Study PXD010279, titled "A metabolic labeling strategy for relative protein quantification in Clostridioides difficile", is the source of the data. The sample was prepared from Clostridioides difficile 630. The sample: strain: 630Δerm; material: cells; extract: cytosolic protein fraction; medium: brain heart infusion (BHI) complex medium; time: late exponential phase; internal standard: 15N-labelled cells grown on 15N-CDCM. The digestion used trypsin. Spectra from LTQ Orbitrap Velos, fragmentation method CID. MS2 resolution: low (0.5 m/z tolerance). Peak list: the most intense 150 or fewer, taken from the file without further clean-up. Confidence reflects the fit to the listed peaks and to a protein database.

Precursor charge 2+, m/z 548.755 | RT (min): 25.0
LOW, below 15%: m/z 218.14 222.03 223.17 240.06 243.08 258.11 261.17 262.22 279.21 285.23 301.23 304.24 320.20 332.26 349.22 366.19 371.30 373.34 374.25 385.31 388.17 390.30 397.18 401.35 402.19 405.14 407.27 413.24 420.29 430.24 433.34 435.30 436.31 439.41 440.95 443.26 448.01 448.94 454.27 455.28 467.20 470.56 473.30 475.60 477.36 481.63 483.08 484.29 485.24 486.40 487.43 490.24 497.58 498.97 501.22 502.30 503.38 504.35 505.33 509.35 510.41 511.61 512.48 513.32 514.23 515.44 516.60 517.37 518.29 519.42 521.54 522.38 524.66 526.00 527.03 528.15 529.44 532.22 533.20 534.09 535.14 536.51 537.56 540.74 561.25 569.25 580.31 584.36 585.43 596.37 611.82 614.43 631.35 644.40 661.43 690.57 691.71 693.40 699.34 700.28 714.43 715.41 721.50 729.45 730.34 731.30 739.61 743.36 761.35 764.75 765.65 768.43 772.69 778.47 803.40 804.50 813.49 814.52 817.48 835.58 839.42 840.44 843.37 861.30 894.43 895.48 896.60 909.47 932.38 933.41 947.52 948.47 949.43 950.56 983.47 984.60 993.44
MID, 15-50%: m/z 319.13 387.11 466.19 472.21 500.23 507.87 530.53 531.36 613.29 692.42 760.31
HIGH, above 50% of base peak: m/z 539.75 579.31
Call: EQM(+15.99)ILM(+15.99)GDK (confident, 99%)
Modified residues: oxidation on M3 and oxidation on M6
Chemical formula: C44H77N11O17S2
Monoisotopic mass: 1095.4940 Da
Protein match: Biotin carboxylase (accC, Q187P8)
Protein positions: 108-116
Protein's organism: Clostridioides difficile
Residues whose order the peaks leave open: G7-K9
Annotation: 319.13 [y3] | 466.19 [y4] | 579.31 [y5] | 692.42 [y6] | 839.42 [y7] | 420.29 [y7 2+] | 484.29 [y8 2+] | 631.35 [b5] | 561.25 [y5-H2O] | 240.06 [b2-H2O] | 387.11 [b3-H2O] | 500.23 [b4-H2O] | 613.29 [b5-H2O] | 760.31 [b6-H2O] | 932.38 [b8-H2O] | 539.75 [parent-H2O 2+] | 467.20 [y4 iso1] | 580.31 [y5 iso1] | 693.40 [y6 iso1] | 840.44 [y7 iso1]